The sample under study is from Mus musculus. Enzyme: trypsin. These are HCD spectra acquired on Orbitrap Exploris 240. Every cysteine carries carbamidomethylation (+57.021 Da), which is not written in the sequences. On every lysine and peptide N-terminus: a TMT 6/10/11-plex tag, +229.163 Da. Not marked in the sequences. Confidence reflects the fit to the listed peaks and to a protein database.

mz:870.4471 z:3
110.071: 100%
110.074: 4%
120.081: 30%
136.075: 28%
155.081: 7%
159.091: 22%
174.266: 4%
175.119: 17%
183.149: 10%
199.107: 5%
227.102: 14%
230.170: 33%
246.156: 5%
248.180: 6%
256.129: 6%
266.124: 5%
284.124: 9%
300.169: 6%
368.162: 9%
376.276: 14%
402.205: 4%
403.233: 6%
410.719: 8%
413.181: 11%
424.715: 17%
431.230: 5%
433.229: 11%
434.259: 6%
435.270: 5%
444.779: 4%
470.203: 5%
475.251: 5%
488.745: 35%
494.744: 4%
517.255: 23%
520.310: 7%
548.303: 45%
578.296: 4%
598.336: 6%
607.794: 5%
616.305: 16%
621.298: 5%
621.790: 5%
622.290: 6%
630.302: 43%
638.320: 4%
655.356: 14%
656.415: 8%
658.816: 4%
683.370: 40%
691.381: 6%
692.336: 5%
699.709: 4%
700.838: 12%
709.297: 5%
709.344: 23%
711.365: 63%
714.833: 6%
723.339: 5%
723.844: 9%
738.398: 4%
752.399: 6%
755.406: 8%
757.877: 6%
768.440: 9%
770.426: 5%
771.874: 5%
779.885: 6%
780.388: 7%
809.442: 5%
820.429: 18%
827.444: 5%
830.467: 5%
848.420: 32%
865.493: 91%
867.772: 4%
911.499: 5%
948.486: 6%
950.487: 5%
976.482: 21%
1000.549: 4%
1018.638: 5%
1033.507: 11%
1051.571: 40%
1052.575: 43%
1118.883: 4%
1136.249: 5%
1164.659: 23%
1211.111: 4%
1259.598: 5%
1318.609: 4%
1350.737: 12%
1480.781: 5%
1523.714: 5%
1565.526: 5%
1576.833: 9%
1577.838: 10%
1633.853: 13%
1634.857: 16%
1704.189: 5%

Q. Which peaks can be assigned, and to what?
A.
175.119,y1
435.270,y3
598.336,y4
655.356,y5
768.440,y6
865.493,y7
1051.571,y8
1164.659,y9
1350.737,y10
1576.833,y12
1633.853,y13
434.259,b2
548.303,b3
711.365,b4
848.420,b5
424.715,b5^2
976.482,b6
488.745,b6^2
1033.507,b7
517.255,b7^2
1259.598,b9
630.302,b9^2
723.339,b10^2
779.885,b11^2
621.298,b9-18^2
621.790,b9-17^2
714.833,b10-17^2
520.310,a3
683.370,a4
820.429,a5
948.486,a6
155.081,int GP
199.107,int PE-28
227.102,int PE
266.124,int HQ
284.124,int GPE
300.169,int WL
368.162,int GYF
413.181,int PEW
431.230,int PIGY
470.203,int GPEW
578.296,int PIGYF
691.381,int PIGYFL
110.071,imm(H)
120.081,imm(F)
136.075,imm(Y)
159.091,imm(W)
230.170,whole tag
622.290,b9-17^2 isotope
780.388,b11^2 isotope
1052.575,y8 isotope
1577.838,y12 isotope
1634.857,y13 isotope

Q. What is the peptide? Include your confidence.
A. GFNYHQGPEWLWPIGYFLR
Est. probability: 0.99